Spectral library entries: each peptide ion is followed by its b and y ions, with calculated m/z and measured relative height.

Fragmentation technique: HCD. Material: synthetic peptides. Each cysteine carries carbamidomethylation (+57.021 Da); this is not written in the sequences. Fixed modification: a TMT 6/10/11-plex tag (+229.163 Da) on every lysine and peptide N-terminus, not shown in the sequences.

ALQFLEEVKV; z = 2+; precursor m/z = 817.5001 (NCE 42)
301.207 100 b1
414.291 64 b2
475.344 42 y2
542.350 81 b3
574.413 24 y3
689.418 43 b4
703.455 15 y4
802.502 25 b5
832.498 13 y5
931.545 23 b6
945.582 12 y6
1060.588 27 b7
1092.650 7 y7
1159.656 7 b8
1220.709 3 y8
1333.793 2 y9

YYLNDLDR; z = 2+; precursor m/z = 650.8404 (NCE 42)
175.119 100 y1
290.146 7 y2
393.234 35 b1
403.230 41 y3
518.257 3 y4
556.297 33 b2
632.300 4 y5
669.381 16 b3
745.384 4 y6
783.424 7 b4
898.451 27 b5
908.447 8 y7
1126.562 6 b7

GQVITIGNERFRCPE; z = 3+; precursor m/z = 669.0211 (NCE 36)
148.060 4 y1
245.113 61 y2
287.192 10 b1
405.144 21 y3
415.250 53 b2
432.711 25 y6++
497.232 7 y7++
514.319 100 b3
554.254 2 y8++
561.245 9 y4
582.764 7 y9++
627.403 53 b4
639.306 5 y10++
649.375 11 b10++
689.830 8 y11++
708.313 19 y5
722.909 6 b11++
728.450 58 b5
746.372 11 y12++
795.906 10 y13++
800.960 4 b12++
841.534 5 b6
859.936 10 y14++
864.414 3 y6
898.556 6 b7
1012.599 3 b8
1141.641 3 b9
1164.521 3 y9

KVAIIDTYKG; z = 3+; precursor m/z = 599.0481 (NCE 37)
294.218 19 b1++
343.752 30 b2++
379.270 100 b3++
433.297 22 y2
435.812 48 b4++
492.355 12 b5++
549.868 37 b6++
587.428 6 b1
596.361 12 y3
600.392 11 b7++
681.924 1 b8++
686.497 4 b2
697.408 21 y4
757.534 7 b3
812.435 17 y5
870.618 5 b4
925.519 10 y6
983.702 1 b5
1038.603 4 y7
1098.729 4 b6
1109.640 3 y8
1199.776 1 b7
1208.709 2 y9

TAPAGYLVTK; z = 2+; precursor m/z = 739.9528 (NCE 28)
331.218 32 b1
376.276 22 y1
402.255 100 b2
477.323 31 y2
499.308 2 b3
539.329 6 y8++
570.345 10 b4
574.847 9 y9++
576.392 13 y3
627.366 7 b5
689.476 12 y4
790.430 14 b6
852.539 4 y5
903.514 9 b7
909.561 9 y6
980.598 3 y7
1002.582 11 b8
1077.651 55 y8
1103.630 7 b9
1148.688 14 y9

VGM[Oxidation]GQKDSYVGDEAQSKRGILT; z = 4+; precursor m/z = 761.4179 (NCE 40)
120.066 7 y1
233.150 13 y2
329.239 76 b1
386.260 32 b2
458.811 9 y6++
502.327 5 y7++
533.295 7 b3
538.320 4 b6++
559.356 12 y5
566.356 7 y8++
595.834 14 b7++
601.875 49 y9++
639.350 8 b8++
666.396 100 y10++
720.881 16 b9++
723.909 4 y11++
752.420 17 y12++
770.416 8 b10++
775.765 7 y17+++
801.954 13 y13++
837.459 16 y19+++
883.486 15 y14++
927.002 33 y15++
984.515 7 y16++
1003.646 5 y7
1331.784 8 y10
1446.811 5 y11
1503.833 13 y12